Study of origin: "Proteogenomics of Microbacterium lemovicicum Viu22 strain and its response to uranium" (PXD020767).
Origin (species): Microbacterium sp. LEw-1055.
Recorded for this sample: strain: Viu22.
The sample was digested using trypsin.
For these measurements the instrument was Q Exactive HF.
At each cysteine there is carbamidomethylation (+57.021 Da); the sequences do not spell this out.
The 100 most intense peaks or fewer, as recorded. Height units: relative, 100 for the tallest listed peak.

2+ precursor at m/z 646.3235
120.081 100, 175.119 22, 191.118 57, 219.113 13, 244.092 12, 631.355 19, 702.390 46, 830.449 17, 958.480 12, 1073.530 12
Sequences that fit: {"AFDQQATNLQR": 0.99}
Mods: none
Explained intensity: 96%
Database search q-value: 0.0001
Neutral mass: 1290.632 Da
Order taken from the database: A1-F2, D3-Q4, T7-Q10
Interpreted peaks: [(120.081, "imm F"), (175.119, "y1+"), (191.118, "a2+"), (219.113, "b2+"), (244.092, "internal DQ"), (631.355, "y5+"), (702.390, "y6+"), (830.449, "y7+"), (1073.530, "y9+")]